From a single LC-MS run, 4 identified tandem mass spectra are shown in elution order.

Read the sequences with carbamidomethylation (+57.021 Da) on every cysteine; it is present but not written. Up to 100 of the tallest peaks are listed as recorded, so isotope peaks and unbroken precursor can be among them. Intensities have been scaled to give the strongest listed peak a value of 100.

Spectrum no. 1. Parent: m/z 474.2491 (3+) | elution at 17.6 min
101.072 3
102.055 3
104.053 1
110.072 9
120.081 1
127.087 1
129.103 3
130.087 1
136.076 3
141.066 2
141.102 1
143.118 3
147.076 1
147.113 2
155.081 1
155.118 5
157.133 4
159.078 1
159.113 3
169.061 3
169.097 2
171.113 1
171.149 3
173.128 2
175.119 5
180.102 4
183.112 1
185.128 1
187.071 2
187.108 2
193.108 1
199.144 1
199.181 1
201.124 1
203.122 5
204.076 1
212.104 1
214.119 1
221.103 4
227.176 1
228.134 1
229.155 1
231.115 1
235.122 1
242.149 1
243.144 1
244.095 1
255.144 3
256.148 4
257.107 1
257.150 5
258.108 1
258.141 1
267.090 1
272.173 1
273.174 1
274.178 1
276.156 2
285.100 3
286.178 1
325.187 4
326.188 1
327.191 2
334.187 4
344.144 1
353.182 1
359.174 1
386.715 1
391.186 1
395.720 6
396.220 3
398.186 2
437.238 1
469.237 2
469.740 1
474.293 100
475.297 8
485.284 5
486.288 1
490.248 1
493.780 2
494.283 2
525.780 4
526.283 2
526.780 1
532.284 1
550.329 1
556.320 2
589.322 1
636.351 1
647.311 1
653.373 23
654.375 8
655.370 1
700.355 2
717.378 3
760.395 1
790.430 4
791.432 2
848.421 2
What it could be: {"EGAIIM(ox)HPAPVNR": 0.99}
Modifications: oxidation on M6
Calculated mass: 1419.7293 Da
Bond coverage: 9 of 12
Precursor neutral mass: 1419.725 Da
Order taken from the database: E1-G2, P10-N12
Peak identities:
mz,ion
102.055,a1
104.053,imm. M
110.072,imm. H
159.078,a2
169.061,b2-18
175.119,y1
187.071,b2
242.149,int GAI
243.144,y4^2+
258.108,b3
327.191,y6^2+
353.182,b4-18
395.720,y7^2+
396.220,y7^2+ isotope
398.186,int IM(ox)H
437.238,y8-64^2+
469.237,y8^2+
469.740,y8^2+ isotope
485.284,y4
486.288,y4 isotope
493.780,y9-64^2+
494.283,y9-64^2+ isotope
525.780,y9^2+
526.283,y9^2+ isotope
526.780,y9^2+ 2nd isotope
556.320,y5
636.351,y6-17
653.373,y6
654.375,y6 isotope
790.430,y7
791.432,y7 isotope

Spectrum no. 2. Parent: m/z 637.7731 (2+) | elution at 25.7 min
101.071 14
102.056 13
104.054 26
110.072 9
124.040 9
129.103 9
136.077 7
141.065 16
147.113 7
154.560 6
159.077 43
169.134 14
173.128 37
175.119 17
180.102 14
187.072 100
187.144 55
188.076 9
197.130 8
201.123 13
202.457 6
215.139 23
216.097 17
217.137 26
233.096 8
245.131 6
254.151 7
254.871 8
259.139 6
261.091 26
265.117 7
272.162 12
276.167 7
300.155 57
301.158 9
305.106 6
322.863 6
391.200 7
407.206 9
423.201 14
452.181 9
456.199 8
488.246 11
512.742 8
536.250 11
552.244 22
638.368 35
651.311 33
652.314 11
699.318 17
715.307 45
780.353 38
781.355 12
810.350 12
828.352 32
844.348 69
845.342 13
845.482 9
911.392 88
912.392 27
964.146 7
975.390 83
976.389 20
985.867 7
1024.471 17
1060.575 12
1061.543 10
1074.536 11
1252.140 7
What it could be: {"GEIMEYEM(ox)TR": 0.95}
Modifications: oxidation on M8
Calculated mass: 1273.5319 Da
Bond coverage: 8 of 9
Precursor neutral mass: 1273.532 Da
Order taken from the database: G1-E2
Peak identities:
mz,ion
102.056,imm. E
104.054,imm. M
136.077,imm. Y
159.077,a2
175.119,y1
187.072,b2
188.076,b2 isotope
217.137,int IM-28
233.096,int ME-28
245.131,int IM
259.139,y2-17
261.091,int ME
272.162,a3
276.167,y2
300.155,b3
301.158,b3 isotope
423.201,y3
488.246,y4-64
552.244,y4
651.311,y5-64
652.314,y5-64 isotope
715.307,y5
780.353,y6-64
781.355,y6-64 isotope
844.348,y6
911.392,y7-64
912.392,y7-64 isotope
975.390,y7
976.389,y7 isotope
1024.471,y8-64

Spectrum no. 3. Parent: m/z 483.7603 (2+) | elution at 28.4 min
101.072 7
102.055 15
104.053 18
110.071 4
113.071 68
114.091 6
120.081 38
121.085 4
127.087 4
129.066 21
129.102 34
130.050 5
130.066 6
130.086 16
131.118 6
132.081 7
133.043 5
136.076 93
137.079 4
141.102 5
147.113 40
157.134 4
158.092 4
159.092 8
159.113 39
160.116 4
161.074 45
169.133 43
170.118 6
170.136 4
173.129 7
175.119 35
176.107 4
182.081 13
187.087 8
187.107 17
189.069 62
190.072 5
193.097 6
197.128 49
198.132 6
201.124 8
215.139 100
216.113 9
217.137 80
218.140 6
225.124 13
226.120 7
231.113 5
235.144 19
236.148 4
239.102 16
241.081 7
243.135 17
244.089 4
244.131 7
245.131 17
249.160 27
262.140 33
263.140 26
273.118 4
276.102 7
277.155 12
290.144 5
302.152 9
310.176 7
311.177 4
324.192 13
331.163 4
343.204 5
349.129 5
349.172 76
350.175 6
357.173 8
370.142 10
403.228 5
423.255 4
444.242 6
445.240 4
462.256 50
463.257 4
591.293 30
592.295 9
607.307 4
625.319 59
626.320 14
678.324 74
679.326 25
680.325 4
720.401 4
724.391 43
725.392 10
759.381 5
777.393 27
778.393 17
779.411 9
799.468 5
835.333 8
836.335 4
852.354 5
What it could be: {"EIVYLSDK": 0.99}
Modifications: none
Calculated mass: 965.5070 Da
Bond coverage: 6 of 7
Precursor neutral mass: 965.506 Da
Order taken from the database: E1-I2
Peak identities:
mz,ion
102.055,a1
129.102,y1-18
130.086,y1-17
136.076,imm. Y
137.079,imm. Y isotope
147.113,y1
215.139,a2
225.124,b2-18
243.135,b2
244.131,y2-18
262.140,y2
324.192,b3-18
331.163,y3-18
349.172,y3
350.175,y3 isotope
444.242,y4-18
462.256,y4
463.257,int VYLS
607.307,y5-18
625.319,y5
626.320,y5 isotope
724.391,y6
725.392,y6 isotope

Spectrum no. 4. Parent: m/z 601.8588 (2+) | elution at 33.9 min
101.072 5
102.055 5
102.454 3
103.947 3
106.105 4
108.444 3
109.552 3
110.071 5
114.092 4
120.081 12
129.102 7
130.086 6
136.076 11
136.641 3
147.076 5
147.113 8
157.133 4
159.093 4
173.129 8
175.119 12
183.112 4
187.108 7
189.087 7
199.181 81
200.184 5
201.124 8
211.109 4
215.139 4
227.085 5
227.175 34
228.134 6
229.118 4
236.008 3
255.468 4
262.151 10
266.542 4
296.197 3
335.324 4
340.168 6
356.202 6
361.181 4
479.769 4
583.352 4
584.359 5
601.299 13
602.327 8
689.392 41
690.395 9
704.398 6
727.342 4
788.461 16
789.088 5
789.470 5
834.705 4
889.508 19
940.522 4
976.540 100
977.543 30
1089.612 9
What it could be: {"IISTVSQVISR": 0.99}
Modifications: none
Calculated mass: 1201.7030 Da
Bond coverage: 6 of 10
Precursor neutral mass: 1201.703 Da
Order taken from the database: S6-I9
Peak identities:
mz,ion
101.072,imm. Q
173.129,int IS-28
175.119,y1
183.112,int IS-18
187.108,int VS
189.087,int ST
199.181,a2
200.184,a2 isotope
201.124,int IS
227.175,b2
228.134,int QV
262.151,y2
296.197,b3-18
479.769,y9-18^2+
689.392,y6
690.395,y6 isotope
788.461,y7
789.470,y7 isotope
889.508,y8
976.540,y9
977.543,y9 isotope

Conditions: Cleavage enzyme: trypsin. Fragmentation by HCD; spectra measured on Q Exactive HF.